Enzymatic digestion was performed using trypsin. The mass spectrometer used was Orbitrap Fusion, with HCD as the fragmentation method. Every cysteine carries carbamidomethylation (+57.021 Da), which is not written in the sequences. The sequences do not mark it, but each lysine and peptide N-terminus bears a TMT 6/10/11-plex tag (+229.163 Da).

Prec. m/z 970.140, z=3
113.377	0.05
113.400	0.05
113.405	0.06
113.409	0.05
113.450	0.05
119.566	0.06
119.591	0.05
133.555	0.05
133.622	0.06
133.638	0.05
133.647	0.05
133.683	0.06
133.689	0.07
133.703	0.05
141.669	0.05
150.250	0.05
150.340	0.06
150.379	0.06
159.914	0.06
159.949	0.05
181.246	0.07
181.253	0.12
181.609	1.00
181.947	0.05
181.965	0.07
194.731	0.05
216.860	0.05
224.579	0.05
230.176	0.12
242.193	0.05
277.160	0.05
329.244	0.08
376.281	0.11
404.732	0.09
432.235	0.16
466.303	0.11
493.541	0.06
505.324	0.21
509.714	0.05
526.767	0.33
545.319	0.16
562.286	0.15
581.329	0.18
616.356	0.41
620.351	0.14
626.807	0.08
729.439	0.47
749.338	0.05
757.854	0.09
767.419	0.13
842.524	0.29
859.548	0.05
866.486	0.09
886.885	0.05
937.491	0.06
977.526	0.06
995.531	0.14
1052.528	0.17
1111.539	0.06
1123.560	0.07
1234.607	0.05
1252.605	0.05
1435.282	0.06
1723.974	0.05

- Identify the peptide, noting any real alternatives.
  * VHDLNEDAEFDENGVEVFDEK	very strong, 99%

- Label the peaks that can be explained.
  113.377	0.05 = n/a
113.400	0.05 = n/a
113.405	0.06 = n/a
113.409	0.05 = n/a
113.450	0.05 = n/a
119.566	0.06 = n/a
119.591	0.05 = n/a
133.555	0.05 = n/a
133.622	0.06 = n/a
133.638	0.05 = n/a
133.647	0.05 = n/a
133.683	0.06 = n/a
133.689	0.07 = n/a
133.703	0.05 = n/a
141.669	0.05 = n/a
150.250	0.05 = n/a
150.340	0.06 = n/a
150.379	0.06 = n/a
159.914	0.06 = n/a
159.949	0.05 = n/a
181.246	0.07 = n/a
181.253	0.12 = n/a
181.609	1.00 = n/a
181.947	0.05 = n/a
181.965	0.07 = n/a
194.731	0.05 = n/a
216.860	0.05 = n/a
224.579	0.05 = n/a
230.176	0.12 = n/a
242.193	0.05 = n/a
277.160	0.05 = n/a
329.244	0.08 = b1
376.281	0.11 = y1
404.732	0.09 = b5(2+)
432.235	0.16 = n/a
466.303	0.11 = b2
493.541	0.06 = n/a
505.324	0.21 = y2
509.714	0.05 = n/a
526.767	0.33 = b7(2+)
545.319	0.16 = n/a
562.286	0.15 = b8(2+)
581.329	0.18 = b3
616.356	0.41 = n/a
620.351	0.14 = y3
626.807	0.08 = b9(2+)
729.439	0.47 = n/a
749.338	0.05 = b11-NH3(2+)
757.854	0.09 = b11(2+)
767.419	0.13 = y4
842.524	0.29 = n/a
859.548	0.05 = n/a
866.486	0.09 = y5
886.885	0.05 = n/a
937.491	0.06 = b6
977.526	0.06 = y6-H2O
995.531	0.14 = y6
1052.528	0.17 = b7
1111.539	0.06 = n/a
1123.560	0.07 = b8
1234.607	0.05 = b9-H2O
1252.605	0.05 = b9
1435.282	0.06 = n/a
1723.974	0.05 = n/a

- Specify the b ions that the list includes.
  b1, b2, b3, b5, b6, b7, b8, b9 and b11.

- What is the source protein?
  RNA polymerase sigma factor RpoS (rpoS, P13445), residues 8 to 28.